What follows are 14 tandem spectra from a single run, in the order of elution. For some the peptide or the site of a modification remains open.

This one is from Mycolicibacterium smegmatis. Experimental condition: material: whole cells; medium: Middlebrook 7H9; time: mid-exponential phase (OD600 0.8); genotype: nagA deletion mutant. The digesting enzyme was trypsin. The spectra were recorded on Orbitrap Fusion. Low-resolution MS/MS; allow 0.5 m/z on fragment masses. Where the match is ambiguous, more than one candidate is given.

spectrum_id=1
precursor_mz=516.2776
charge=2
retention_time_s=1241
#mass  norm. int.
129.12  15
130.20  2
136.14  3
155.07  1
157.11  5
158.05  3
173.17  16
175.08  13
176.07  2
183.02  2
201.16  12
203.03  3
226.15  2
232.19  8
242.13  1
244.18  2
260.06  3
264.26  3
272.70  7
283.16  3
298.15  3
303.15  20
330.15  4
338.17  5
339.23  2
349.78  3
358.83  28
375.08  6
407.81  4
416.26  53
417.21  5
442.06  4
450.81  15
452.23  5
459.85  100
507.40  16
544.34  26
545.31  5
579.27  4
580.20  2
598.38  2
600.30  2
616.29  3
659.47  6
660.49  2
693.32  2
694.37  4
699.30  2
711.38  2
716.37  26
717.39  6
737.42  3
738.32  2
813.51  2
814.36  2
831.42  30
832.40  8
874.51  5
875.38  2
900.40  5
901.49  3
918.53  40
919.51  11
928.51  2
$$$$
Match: ISDGDKLAGR (99%)
Calculated monoisotopic mass: 1030.5407 Da
Precursor error: -0.1 ppm
Share of listed intensity explained: 82%
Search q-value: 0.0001
From protein: DNA-directed RNA polymerase subunit beta (rpoB, P60281)
Organism: Mycolicibacterium smegmatis
Observed mass: 1030.541 Da
Order not fixed by the main ion series: none
Ion assignments:
m/z 175.08: y1 +R
m/z 232.19: y2 +G
m/z 303.15: y3 +A
m/z 416.26: y4 +L
m/z 544.34: y5 +K
m/z 272.70: y5^2+
m/z 659.47: y6 +D
m/z 330.15: y6^2+
m/z 716.37: y7 +G
m/z 358.83: y7^2+
m/z 831.42: y8 +D
m/z 918.53: y9 +S
m/z 459.85: y9^2+
m/z 201.16: b2 +IS
m/z 616.29: b6
m/z 157.11: y1-18
m/z 699.30: y7-17
m/z 814.36: y8-17
m/z 900.40: y9-18
m/z 450.81: y9-18^2+
m/z 298.15: b3-18
m/z 711.38: b7-18
m/z 173.17: a2
m/z 507.40: parent-18^2+
m/z 417.21: y4 iso1
m/z 545.31: y5 iso1
m/z 660.49: y6 iso1
m/z 717.39: y7 iso1
m/z 832.40: y8 iso1
m/z 919.51: y9 iso1

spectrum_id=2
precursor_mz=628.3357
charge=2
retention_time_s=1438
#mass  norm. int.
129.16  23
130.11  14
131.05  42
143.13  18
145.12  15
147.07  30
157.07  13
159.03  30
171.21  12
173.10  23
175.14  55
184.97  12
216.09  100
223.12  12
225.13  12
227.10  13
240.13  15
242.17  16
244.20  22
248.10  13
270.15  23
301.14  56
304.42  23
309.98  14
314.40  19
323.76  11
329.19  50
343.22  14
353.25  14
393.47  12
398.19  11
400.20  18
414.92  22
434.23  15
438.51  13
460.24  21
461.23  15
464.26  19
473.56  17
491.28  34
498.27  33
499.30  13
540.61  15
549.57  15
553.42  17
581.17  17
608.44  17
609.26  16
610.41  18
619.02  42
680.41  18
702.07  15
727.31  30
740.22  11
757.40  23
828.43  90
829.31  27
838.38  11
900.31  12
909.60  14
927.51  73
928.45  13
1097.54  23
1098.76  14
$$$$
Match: SAGLVTVHGDATK (99%)
Calculated monoisotopic mass: 1254.6568 Da
Precursor error: +0.0 ppm
Share of listed intensity explained: 50%
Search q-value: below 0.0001
From protein: Transmembrane cation transporter (MSMEI_1903, I7FA13)
Organism: Mycolicibacterium smegmatis
Observed mass: 1254.657 Da
Order not fixed by the main ion series: S1-A2, V7-H8, D10-A11
Ion assignments:
m/z 147.07: y1 +K
m/z 248.10: y2 +T
m/z 434.23: y4 +DA
m/z 491.28: y5 +G
m/z 727.31: y7 +VH
m/z 828.43: y8 +T
m/z 414.92: y8^2+
m/z 927.51: y9 +V
m/z 464.26: y9^2+
m/z 1097.54: y11 +GL
m/z 159.03: b2 +SA
m/z 216.09: b3 +G
m/z 329.19: b4 +L
m/z 129.16: y1-18
m/z 131.05: a2
m/z 400.20: a5
m/z 301.14: a4 or y3-18
m/z 619.02: parent-18^2+
m/z 829.31: y8 iso1
m/z 928.45: y9 iso1

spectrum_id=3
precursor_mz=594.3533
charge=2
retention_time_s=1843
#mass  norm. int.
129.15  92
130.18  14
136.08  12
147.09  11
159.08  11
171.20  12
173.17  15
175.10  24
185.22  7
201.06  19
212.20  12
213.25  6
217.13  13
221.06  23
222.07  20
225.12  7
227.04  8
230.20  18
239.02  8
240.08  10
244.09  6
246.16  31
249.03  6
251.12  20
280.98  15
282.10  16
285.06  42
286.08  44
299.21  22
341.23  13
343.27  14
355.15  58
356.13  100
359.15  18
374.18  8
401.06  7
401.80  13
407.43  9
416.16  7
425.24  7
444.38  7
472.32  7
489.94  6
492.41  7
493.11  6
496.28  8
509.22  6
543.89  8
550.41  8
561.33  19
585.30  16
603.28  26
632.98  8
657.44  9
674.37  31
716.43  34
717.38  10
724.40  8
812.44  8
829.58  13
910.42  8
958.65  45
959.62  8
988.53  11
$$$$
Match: TKELLSAAAGVK (99%)
Calculated monoisotopic mass: 1186.6921 Da
Precursor error: -0.1 ppm
Share of listed intensity explained: 42%
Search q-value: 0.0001
From protein: Aspartate-semialdehyde dehydrogenase (asd, A0R5N7)
Organism: Mycolicibacterium smegmatis
Observed mass: 1186.692 Da
Order not fixed by the main ion series: S6-A8, A9-G10
Ion assignments:
m/z 147.09: y1 +K
m/z 246.16: y2 +V
m/z 374.18: y4 +AG
m/z 603.28: y7 +SAA
m/z 716.43: y8 +L
m/z 829.58: y9 +L
m/z 958.65: y10 +E
m/z 543.89: y11^2+ +K
m/z 230.20: b2 +TK
m/z 359.15: b3 +E
m/z 472.32: b4 +L
m/z 129.15: y1-18
m/z 356.13: y4-18
m/z 812.44: y9-17
m/z 212.20: b2-18
m/z 341.23: b3-18
m/z 444.38: a4
m/z 717.38: y8 iso1
m/z 959.62: y10 iso1

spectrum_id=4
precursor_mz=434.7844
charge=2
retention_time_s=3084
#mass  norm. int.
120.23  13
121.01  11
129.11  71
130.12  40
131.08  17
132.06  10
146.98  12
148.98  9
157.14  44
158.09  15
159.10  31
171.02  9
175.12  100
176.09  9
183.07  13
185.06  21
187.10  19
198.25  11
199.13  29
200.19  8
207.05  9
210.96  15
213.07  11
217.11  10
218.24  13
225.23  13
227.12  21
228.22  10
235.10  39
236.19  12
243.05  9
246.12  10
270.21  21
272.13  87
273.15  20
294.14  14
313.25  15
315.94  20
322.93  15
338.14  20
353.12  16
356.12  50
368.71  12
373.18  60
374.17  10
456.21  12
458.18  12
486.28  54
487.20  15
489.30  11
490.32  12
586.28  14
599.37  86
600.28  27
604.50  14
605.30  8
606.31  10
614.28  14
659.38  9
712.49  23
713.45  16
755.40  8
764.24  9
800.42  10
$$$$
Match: GVILIPTR (99%)
Calculated monoisotopic mass: 867.5542 Da
Precursor error: +0.1 ppm
Share of listed intensity explained: 37%
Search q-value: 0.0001
From protein: Methylenetetrahydrofolate reductase (MSMEI_6470, I7GG10)
Organism: Mycolicibacterium smegmatis
Observed mass: 867.554 Da
Order not fixed by the main ion series: G1-V2, P6-T7
Ion assignments:
m/z 175.12: y1 +R
m/z 373.18: y3 +PT
m/z 486.28: y4 +I
m/z 599.37: y5 +L
m/z 712.49: y6 +I
m/z 157.14: b2 +GV
m/z 270.21: b3 +I
m/z 129.11: a2
m/z 374.17: y3 iso1
m/z 487.20: y4 iso1
m/z 600.28: y5 iso1

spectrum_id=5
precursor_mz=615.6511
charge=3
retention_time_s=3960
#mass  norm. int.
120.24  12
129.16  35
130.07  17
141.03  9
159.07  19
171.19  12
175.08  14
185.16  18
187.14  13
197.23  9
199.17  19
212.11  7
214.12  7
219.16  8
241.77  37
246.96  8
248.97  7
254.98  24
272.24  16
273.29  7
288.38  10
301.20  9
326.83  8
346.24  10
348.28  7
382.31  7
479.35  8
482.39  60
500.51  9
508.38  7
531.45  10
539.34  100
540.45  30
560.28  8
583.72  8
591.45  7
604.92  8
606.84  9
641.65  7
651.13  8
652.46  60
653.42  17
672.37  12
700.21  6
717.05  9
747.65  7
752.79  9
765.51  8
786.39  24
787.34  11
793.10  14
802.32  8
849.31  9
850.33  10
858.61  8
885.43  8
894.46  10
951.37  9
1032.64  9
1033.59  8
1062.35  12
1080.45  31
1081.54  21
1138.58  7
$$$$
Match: GEGTSKEDFEILGPLPR (99%)
Calculated monoisotopic mass: 1843.9316 Da
Precursor error: -0.1 ppm
Share of listed intensity explained: 57%
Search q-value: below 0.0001
From protein: Alanine--tRNA ligase (alaS, A0QWQ4)
Organism: Mycolicibacterium smegmatis
Observed mass: 1843.931 Da
Order not fixed by the main ion series: G1-E2, G3-K6, E7-F9, P14-L15
Ion assignments:
m/z 175.08: y1 +R
m/z 272.24: y2 +P
m/z 482.39: y4 +PL
m/z 241.77: y4^2+
m/z 539.34: y5 +G
m/z 652.46: y6 +L
m/z 326.83: y6^2+
m/z 765.51: y7 +I
m/z 187.14: b2 +GE
m/z 560.28: b6
m/z 951.37: b9 +EDF
m/z 1080.45: b10 +E
m/z 747.65: y7-18
m/z 1138.58: y10-18
m/z 885.43: y16-18^2+
m/z 672.37: b7-17
m/z 786.39: b8-18
m/z 159.07: a2
m/z 894.46: y16^2+ or y8
m/z 120.24: imm(F)
m/z 540.45: y5 iso1
m/z 653.42: y6 iso1
m/z 787.34: b8-18 iso1
m/z 1081.54: b10 iso1

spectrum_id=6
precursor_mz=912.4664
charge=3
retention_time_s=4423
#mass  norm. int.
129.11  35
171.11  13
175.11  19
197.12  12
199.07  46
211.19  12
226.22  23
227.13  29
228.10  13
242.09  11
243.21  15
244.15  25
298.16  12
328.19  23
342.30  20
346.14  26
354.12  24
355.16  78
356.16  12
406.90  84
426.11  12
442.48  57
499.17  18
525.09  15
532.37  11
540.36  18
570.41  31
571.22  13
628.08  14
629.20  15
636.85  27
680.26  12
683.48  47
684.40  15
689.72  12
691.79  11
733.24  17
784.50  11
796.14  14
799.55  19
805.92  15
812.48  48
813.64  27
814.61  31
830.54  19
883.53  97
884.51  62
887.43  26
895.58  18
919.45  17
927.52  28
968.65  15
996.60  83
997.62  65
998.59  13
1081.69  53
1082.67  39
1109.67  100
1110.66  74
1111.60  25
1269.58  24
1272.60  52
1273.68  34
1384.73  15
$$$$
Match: RITGAALEALLPEQPQQADSGDKPTE (90%)
Calculated monoisotopic mass: 2734.3774 Da
Precursor error: +0.0 ppm
Share of listed intensity explained: 61%
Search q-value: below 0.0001
From protein: Proteasome subunit alpha (prcA, A0QZ46)
Organism: Mycolicibacterium smegmatis
Observed mass: 2734.377 Da
Order not fixed by the main ion series: R1-A6, P12-Q14, P15-Q17, A18-D19, S20-K23, P24-E26
Ion assignments:
m/z 346.14: y3 +PTE
m/z 733.24: y7
m/z 919.45: y9 +AD
m/z 1272.60: y12 +PQQ
m/z 636.85: y12^2+
m/z 570.41: b6
m/z 683.48: b7 +L
m/z 342.30: b7^2+
m/z 812.48: b8 +E
m/z 406.90: b8^2+
m/z 883.53: b9 +A
m/z 442.48: b9^2+
m/z 996.60: b10 +L
m/z 1109.67: b11 +L
m/z 328.19: y3-18
m/z 691.79: y13-18^2+
m/z 129.11: a1
m/z 784.50: a8
m/z 968.65: a10
m/z 1081.69: a11
m/z 499.17: b5 or b10^2+
m/z 571.22: b6 iso1
m/z 684.40: b7 iso1
m/z 813.64: b8 iso1
m/z 884.51: b9 iso1
m/z 997.62: b10 iso1
m/z 1110.66: b11 iso1
m/z 1273.68: y12 iso1

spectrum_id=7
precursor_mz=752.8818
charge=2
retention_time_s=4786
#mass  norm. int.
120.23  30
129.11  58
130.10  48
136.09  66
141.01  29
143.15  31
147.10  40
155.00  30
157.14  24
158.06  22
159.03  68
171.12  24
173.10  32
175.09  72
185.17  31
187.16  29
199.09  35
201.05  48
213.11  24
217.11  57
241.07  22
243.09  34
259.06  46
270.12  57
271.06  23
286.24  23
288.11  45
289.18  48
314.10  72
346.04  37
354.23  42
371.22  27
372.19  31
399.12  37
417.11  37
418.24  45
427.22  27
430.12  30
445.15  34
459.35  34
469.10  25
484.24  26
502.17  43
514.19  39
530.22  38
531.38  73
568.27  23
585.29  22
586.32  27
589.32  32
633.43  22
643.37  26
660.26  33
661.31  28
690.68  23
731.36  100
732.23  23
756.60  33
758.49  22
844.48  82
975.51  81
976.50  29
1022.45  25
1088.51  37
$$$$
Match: ASEELMIAEIEAAK (99%)
Calculated monoisotopic mass: 1503.7491 Da
Precursor error: -0.0 ppm
Share of listed intensity explained: 41%
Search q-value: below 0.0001
From protein: Chorismate synthase (aroC, A0QWQ9)
Organism: Mycolicibacterium smegmatis
Observed mass: 1503.749 Da
Order not fixed by the main ion series: A1-S2
Ion assignments:
m/z 147.10: y1 +K
m/z 289.18: y3 +AA
m/z 418.24: y4 +E
m/z 531.38: y5 +I
m/z 660.26: y6 +E
m/z 731.36: y7 +A
m/z 844.48: y8 +I
m/z 975.51: y9 +M
m/z 1088.51: y10 +L
m/z 159.03: b2 +AS
m/z 288.11: b3 +E
m/z 417.11: b4 +E
m/z 530.22: b5 +L
m/z 661.31: b6 +M
m/z 129.11: y1-18
m/z 141.01: b2-18
m/z 270.12: b3-18
m/z 399.12: b4-18
m/z 643.37: y6-17 or b6-18
m/z 732.23: y7 iso1
m/z 976.50: y9 iso1

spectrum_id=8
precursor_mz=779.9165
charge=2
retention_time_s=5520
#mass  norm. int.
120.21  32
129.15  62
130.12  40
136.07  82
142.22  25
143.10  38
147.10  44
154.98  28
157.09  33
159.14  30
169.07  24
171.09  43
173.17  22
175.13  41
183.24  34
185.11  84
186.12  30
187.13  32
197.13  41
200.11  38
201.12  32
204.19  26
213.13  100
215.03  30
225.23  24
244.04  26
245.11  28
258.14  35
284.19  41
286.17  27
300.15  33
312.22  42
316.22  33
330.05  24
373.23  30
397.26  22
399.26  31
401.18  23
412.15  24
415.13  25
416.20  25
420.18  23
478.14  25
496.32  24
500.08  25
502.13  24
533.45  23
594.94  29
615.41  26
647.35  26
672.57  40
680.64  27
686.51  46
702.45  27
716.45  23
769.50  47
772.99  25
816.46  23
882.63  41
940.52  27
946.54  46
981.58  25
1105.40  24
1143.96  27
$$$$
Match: LGIDDVLM[Oxidation]AQAAGIR (99%)
Calculated monoisotopic mass: 1557.8185 Da
Precursor error: -0.0 ppm
Share of listed intensity explained: 19%
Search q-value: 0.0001
From protein: Signal recognition particle protein (ffh, A0QV32)
Organism: Mycolicibacterium smegmatis
Observed mass: 1557.818 Da
Order not fixed by the main ion series: L1-G2, D5-V6, L7-M8, Q10-A11, A12-I14
Ion assignments:
m/z 175.13: y1 +R
m/z 416.20: y4 +AGI
m/z 615.41: y6 +QA
m/z 686.51: y7 +A
m/z 946.54: y9 +LM[Oxidation]
m/z 171.09: b2 +LG
m/z 284.19: b3 +I
m/z 399.26: b4 +D
m/z 157.09: y1-18
m/z 816.46: y8-17
m/z 496.32: b5-18
m/z 143.10: a2

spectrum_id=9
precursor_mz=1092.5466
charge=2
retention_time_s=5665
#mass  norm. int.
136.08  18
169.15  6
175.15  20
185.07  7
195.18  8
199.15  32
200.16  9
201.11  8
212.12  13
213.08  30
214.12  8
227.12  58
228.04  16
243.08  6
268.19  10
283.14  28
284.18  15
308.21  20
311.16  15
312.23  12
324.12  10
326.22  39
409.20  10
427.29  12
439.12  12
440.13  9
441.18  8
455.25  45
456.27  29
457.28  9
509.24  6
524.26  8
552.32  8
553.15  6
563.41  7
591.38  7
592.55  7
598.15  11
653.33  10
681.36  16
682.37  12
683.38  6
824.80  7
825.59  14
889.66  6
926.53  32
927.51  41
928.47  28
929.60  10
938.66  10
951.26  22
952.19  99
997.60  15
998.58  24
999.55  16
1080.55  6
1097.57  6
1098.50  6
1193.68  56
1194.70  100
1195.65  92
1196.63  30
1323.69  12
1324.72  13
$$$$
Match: YFPEPDLEPVAPSPELVER (90%)
Calculated monoisotopic mass: 2183.0787 Da
Precursor error: -0.0 ppm
Share of listed intensity explained: 14%
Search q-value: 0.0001
From protein: Aspartyl/glutamyl-tRNA(Asn/Gln) amidotransferase subunit B (gatB, A0QUX1)
Organism: Mycolicibacterium smegmatis
Observed mass: 2183.079 Da
Order not fixed by the main ion series: Y1-F2, P3-E4, P5-E8, P9-V10, P12-E18
Ion assignments:
m/z 175.15: y1 +R
m/z 926.53: y8
m/z 997.60: y9 +A
m/z 1193.68: y11 +PV
m/z 824.80: y15^2+
m/z 311.16: b2 +YF
m/z 283.14: a2
m/z 509.24: a4

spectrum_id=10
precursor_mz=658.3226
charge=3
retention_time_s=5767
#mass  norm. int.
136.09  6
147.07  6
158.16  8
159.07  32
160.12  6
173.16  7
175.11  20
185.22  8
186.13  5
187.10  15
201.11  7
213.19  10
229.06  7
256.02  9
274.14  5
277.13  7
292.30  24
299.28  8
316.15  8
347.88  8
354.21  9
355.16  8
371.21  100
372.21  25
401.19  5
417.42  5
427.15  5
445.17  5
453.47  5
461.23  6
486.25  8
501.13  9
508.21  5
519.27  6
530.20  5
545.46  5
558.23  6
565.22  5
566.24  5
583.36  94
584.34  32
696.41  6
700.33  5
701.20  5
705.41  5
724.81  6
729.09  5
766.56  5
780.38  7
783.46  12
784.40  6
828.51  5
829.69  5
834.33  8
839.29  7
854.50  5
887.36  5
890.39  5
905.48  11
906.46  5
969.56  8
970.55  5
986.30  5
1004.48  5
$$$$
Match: SVEELM[Oxidation]EAVDASIPDPVR (99%)
Calculated monoisotopic mass: 1971.9459 Da
Precursor error: +0.0 ppm
Share of listed intensity explained: 67%
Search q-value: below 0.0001
From protein: Elongation factor Tu (tuf, A0QS98)
Organism: Mycolicibacterium smegmatis
Observed mass: 1971.946 Da
Order not fixed by the main ion series: S1-V2
Ion assignments:
m/z 175.11: y1 +R
m/z 274.14: y2 +V
m/z 371.21: y3 +P
m/z 486.25: y4 +D
m/z 583.36: y5 +P
m/z 292.30: y5^2+
m/z 696.41: y6 +I
m/z 783.46: y7 +S
m/z 854.50: y8 +A
m/z 969.56: y9 +D
m/z 187.10: b2 +SV
m/z 316.15: b3 +E
m/z 445.17: b4 +E
m/z 558.23: b5 +L
m/z 705.41: b6 +M[Oxidation]
m/z 834.33: b7 +E
m/z 905.48: b8 +A
m/z 1004.48: b9 +V
m/z 354.21: y3-17
m/z 427.15: b4-18
m/z 887.36: b8-18
m/z 159.07: a2
m/z 372.21: y3 iso1
m/z 584.34: y5 iso1
m/z 784.40: y7 iso1
m/z 906.46: b8 iso1
m/z 970.55: y9 iso1

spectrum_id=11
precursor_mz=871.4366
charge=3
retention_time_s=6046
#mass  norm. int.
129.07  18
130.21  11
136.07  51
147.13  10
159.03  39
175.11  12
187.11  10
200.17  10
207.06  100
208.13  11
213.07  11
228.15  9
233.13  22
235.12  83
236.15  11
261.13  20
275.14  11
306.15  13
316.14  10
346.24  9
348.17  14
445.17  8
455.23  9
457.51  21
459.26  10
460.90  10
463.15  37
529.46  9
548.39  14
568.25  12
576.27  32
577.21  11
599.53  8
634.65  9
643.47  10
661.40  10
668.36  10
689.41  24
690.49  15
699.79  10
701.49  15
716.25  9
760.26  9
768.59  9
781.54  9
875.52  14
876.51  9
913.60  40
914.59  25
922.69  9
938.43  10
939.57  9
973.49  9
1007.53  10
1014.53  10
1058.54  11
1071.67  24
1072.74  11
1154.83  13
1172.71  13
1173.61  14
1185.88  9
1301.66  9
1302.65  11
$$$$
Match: AYAPYSDLIWMETGTPDLELAKK (99%)
Calculated monoisotopic mass: 2611.2880 Da
Precursor error: -0.0 ppm
Share of listed intensity explained: 48%
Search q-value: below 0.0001
From protein: Isocitrate lyase (icl, I7G4E1)
Organism: Mycolicibacterium smegmatis
Observed mass: 2611.288 Da
Order not fixed by the main ion series: A1-Y2, P4-M11, P16-D17, L18-E19
Ion assignments:
m/z 147.13: y1 +K
m/z 275.14: y2 +K
m/z 346.24: y3 +A
m/z 459.26: y4 +L
m/z 701.49: y6 +LE
m/z 913.60: y8 +PD
m/z 457.51: y8^2+
m/z 1014.53: y9 +T
m/z 1071.67: y10 +G
m/z 1172.71: y11 +T
m/z 1301.66: y12 +E
m/z 235.12: b2 +AY
m/z 306.15: b3 +A
m/z 548.39: b5-18
m/z 207.06: a2
m/z 136.07: imm(Y)
m/z 159.03: imm(W)
m/z 914.59: y8 iso1
m/z 1072.74: y10 iso1

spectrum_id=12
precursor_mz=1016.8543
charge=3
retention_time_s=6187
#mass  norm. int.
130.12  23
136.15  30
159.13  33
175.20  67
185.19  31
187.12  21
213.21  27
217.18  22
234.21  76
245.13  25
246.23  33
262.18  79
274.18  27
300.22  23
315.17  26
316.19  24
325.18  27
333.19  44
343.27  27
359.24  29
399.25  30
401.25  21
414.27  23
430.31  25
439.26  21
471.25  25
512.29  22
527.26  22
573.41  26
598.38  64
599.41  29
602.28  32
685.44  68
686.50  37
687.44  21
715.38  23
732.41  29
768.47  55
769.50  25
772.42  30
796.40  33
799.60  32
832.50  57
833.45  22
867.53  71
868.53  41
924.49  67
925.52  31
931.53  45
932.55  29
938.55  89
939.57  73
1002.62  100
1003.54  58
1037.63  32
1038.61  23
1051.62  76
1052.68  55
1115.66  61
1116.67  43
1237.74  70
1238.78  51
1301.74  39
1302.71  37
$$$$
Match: QTLIALVDGTGLDEHESPGEATLQVIEGR (60%); none of these (40%)
Observed mass: 3047.541 Da
Ion assignments:
m/z 175.20: y1 +R
m/z 573.41: y5
m/z 1115.66: y10
m/z 732.41: y21^3+
m/z 343.27: b3 +QTL
m/z 527.26: b5 +IA
m/z 213.21: b2-17
m/z 325.18: b3-18
m/z 439.26: b4-17
m/z 1051.62: b11-18
m/z 315.17: a3
m/z 1052.68: b11-18 iso1
m/z 1116.67: y10 iso1

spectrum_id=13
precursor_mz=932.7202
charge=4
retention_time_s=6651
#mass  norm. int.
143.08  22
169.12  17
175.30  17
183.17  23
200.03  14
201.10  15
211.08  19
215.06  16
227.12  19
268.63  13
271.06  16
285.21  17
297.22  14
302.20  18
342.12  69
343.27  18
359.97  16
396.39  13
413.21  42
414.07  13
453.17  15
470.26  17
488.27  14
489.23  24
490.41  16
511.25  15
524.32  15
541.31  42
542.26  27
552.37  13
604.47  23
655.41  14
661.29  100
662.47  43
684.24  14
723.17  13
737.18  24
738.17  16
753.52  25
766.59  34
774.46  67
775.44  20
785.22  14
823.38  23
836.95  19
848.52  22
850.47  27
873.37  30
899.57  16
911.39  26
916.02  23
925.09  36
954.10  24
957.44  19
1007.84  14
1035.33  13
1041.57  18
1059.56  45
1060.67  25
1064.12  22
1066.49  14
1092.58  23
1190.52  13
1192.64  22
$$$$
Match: AAQAAQPVILEPIMAVEVTTPEDYMGEVIGDLNSR (90%)
Calculated monoisotopic mass: 3726.8485 Da
Precursor error: +0.9 ppm
Share of listed intensity explained: 43%
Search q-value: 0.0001
From protein: Elongation factor G (fusA, A4ZHU4)
Organism: Mycolicibacterium smegmatis
Observed mass: 3726.852 Da
Order not fixed by the main ion series: P7-I9, L10-E11, P12-Y24, G26-E27, G30-D31, L32-R35
Ion assignments:
m/z 489.23: y4
m/z 661.29: y6 +GD
m/z 774.46: y7 +I
m/z 873.37: y8 +V
m/z 1059.56: y10 +GE
m/z 1190.52: y11 +M
m/z 143.08: b2 +AA
m/z 271.06: b3 +Q
m/z 342.12: b4 +A
m/z 413.21: b5 +A
m/z 541.31: b6 +Q
m/z 850.47: b9 +PVI
m/z 1092.58: b11 +LE
m/z 1041.57: y10-18
m/z 414.07: b5 iso1
m/z 662.47: y6 iso1
m/z 775.44: y7 iso1
m/z 1060.67: y10 iso1

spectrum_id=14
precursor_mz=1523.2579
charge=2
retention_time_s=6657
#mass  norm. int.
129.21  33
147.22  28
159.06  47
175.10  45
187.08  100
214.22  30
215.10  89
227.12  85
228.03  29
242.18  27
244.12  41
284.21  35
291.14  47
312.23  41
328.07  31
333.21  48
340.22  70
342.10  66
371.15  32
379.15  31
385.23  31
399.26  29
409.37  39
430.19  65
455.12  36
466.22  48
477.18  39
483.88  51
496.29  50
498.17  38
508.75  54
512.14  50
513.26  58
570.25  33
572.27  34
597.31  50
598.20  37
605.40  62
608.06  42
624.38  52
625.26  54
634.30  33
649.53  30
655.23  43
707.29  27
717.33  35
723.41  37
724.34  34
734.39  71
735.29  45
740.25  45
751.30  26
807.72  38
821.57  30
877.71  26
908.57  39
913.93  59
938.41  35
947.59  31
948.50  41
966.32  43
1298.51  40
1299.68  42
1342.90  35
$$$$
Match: DVVDPELGINVVDLGLVYGMNVEQGESGK (90%)
Calculated monoisotopic mass: 3044.5012 Da
Precursor error: +0.0 ppm
Share of listed intensity explained: 22%
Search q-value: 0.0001
From protein: Metal-sulfur cluster biosynthetic enzyme (MSMEI_3048, I7G1B3)
Organism: Mycolicibacterium smegmatis
Observed mass: 3044.501 Da
Order not fixed by the main ion series: D1-V2, V3-E6, L7-I9, N10-V17, Y18-M20, N21-V22, G25-E26, S27-G28
Ion assignments:
m/z 147.22: y1 +K
m/z 291.14: y3 +SG
m/z 477.18: y5 +GE
m/z 605.40: y6 +Q
m/z 734.39: y7 +E
m/z 947.59: y9 +NV
m/z 1298.51: y12 +YGM
m/z 215.10: b2 +DV
m/z 655.23: b6
m/z 938.41: b9 +LGI
m/z 751.30: b7-17
m/z 187.08: a2